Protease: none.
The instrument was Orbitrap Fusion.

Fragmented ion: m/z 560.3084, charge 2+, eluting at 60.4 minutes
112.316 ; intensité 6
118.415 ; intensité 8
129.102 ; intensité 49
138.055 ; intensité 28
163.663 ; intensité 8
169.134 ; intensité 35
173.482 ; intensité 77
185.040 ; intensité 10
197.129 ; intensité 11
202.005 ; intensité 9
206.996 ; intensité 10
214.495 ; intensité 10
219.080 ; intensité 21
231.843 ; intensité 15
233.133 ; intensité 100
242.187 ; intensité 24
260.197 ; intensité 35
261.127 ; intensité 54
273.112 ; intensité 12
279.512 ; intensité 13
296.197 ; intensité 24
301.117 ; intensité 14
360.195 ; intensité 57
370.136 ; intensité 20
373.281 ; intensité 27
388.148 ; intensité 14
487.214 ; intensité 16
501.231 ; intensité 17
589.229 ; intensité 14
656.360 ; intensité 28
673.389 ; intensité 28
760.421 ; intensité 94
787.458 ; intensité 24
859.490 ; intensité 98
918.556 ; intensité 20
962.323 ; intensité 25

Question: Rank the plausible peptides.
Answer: M(ox)LVSGAGDIKL
Estimated confidence: 99%

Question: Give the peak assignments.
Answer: a2 233.133, y9 859.490, y8 760.421, b3 360.195, b2 261.127, y2 260.197, y7 673.389, y7-NH3 656.360, y3 373.281, b3-CH4SO 296.197, y2-H2O 242.187, internal GAGD 301.117, b2-CH4SO 197.129

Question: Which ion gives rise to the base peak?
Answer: The peak at m/z 233.133 is the ion a2, which here means the first 2 residues (ML), charge 1+, minus CO.

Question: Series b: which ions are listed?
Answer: b2 and b3.

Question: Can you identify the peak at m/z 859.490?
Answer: Ion y9 is the peak at m/z 859.490: the last 9 residues (VSGAGDIKL), charge 1+.